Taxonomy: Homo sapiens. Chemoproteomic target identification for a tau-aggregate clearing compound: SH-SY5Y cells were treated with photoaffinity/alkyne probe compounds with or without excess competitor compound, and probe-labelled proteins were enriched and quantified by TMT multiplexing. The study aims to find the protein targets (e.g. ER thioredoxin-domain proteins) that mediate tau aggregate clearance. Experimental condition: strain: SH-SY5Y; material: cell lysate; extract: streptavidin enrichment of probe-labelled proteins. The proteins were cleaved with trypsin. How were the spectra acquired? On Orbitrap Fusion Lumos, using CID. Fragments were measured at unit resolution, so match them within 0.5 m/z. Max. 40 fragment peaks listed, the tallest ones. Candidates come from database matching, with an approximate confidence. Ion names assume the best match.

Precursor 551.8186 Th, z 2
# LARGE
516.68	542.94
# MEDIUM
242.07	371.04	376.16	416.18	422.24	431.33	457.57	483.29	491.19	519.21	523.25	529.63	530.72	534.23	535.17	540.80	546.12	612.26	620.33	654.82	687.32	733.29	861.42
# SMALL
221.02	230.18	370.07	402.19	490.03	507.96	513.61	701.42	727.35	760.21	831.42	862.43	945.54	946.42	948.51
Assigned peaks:
376.16: y1 +K[+229.1629]
491.19: y2 +D
620.33: y3 +E
733.29: y4 +L
861.42: y5 +Q
431.33: y5++
242.07: b2 +LQ
370.07: b3 +Q
483.29: b4 +L
612.26: b5 +E
727.35: b6 +D
422.24: y5-H2O++
542.94: p-H2O++
862.43: y5 iso1
Top candidate: LQQLEDK[+229.1629]
Probability correct: 98%
Mods: a TMT 6/10/11-plex tag on K7 | Monoisotopic mass: 1101.6233 Da | Precursor error: -0.6 ppm | Matched intensity: 33% | Cleavages seen: 5 of 6 | Protein match: Alpha-1-antiproteinase (SERPINA1, P34955) | Residues: 282-288 | Taxon: Bos taurus | Neutral mass: 1101.623 Da